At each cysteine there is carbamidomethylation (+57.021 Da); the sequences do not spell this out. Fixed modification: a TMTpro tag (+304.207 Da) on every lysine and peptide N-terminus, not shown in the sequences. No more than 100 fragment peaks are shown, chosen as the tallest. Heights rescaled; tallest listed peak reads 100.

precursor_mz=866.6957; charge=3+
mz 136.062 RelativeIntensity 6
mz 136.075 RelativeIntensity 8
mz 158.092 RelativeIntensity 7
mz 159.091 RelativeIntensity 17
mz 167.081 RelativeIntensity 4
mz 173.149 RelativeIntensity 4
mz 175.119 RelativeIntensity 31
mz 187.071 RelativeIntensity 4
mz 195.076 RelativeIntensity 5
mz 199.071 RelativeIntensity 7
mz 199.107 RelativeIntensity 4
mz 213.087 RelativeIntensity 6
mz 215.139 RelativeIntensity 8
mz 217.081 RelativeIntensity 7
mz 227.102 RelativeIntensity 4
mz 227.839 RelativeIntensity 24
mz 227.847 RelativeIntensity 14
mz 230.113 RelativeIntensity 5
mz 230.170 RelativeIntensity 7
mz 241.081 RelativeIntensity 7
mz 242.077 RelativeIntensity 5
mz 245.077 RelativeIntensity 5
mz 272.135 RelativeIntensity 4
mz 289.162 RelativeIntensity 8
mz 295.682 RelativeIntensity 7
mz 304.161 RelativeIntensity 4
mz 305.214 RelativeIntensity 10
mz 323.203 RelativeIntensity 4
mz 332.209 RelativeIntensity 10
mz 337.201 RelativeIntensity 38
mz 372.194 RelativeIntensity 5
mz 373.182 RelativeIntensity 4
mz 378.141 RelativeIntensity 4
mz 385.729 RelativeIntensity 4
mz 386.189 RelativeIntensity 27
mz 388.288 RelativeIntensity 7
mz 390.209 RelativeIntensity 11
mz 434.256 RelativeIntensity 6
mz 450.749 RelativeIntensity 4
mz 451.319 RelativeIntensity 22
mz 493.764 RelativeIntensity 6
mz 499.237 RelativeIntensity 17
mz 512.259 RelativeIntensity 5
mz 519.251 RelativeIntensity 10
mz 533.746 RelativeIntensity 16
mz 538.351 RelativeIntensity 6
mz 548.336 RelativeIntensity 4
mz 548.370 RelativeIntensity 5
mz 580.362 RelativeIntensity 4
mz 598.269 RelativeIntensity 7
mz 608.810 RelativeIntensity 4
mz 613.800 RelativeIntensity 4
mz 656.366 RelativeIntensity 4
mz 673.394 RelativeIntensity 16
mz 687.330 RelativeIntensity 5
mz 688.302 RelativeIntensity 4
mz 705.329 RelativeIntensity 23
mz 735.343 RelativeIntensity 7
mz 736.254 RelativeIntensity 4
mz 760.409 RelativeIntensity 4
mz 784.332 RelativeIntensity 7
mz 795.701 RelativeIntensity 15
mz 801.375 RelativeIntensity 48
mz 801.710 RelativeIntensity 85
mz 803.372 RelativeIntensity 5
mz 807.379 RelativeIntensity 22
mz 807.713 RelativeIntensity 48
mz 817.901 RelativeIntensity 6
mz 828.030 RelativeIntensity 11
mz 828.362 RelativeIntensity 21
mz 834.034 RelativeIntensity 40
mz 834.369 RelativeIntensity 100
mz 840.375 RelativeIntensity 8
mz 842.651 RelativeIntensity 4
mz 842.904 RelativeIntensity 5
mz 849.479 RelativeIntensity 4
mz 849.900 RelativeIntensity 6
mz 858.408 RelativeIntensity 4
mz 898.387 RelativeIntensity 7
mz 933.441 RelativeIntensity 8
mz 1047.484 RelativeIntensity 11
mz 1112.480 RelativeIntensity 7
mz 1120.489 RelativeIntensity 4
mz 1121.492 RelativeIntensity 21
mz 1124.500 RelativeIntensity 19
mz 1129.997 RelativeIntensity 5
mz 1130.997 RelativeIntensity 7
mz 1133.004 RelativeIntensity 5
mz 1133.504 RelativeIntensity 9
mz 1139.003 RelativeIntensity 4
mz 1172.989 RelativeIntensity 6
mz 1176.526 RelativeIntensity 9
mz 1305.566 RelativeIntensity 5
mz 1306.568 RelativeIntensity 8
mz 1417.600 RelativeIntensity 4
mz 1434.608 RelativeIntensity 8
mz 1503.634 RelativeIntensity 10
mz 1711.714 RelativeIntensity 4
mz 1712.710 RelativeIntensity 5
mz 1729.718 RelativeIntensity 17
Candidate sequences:
1) ERT(ph)PES(ph)EEENVEWETNR (0.99)
Modified residues: phosphorylation on T3 and phosphorylation on S6; Theoretical neutral mass: 2597.0645 Da; Explained intensity: 45%; Bond coverage: 15 of 16; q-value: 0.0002; Protein: Zinc finger CCCH domain-containing protein 13 (ZC3H13, Q5T200); Protein positions: 132-148; Precursor neutral mass: 2597.065 Da; Residues the ladder does not order: P4-E5
Peak identities:
158.092: y1-NH3
159.091: immonium W
175.119: y1
199.107: internal-PE-CO
227.102: internal-PE
272.135: y2-NH3
289.162: y2
295.682: b2++
305.214: whole tag
337.201: b3-H3PO4++
372.194: y3-H2O
373.182: y3-NH3
385.729: b4-H3PO4++
386.189: b3++
390.209: y3
434.256: b1
499.237: b5++
519.251: y4
533.746: b6-H3PO4++
598.269: b7-H3PO4++
673.394: b3-H3PO4
688.302: y5-NH3
705.329: y5
784.332: b10-H3PO4++
834.034: precursor-H3PO4+++
834.369: y6
898.387: b12-H3PO4++
933.441: y7
1047.484: y8
1176.526: y9
1305.566: y10
1306.568: y10 13C
1434.608: y11
1503.634: y12-H3PO4
1729.718: y14-H3PO4

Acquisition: Species sampled: Homo sapiens. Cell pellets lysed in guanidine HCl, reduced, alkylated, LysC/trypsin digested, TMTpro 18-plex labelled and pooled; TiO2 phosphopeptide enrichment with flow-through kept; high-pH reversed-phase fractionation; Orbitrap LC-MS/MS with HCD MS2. Conditions of this sample: method: TMTpro 18-plex, Orbitrap HCD MS2. Enzymatic digestion was performed using trypsin. Precursor fragmentation: HCD.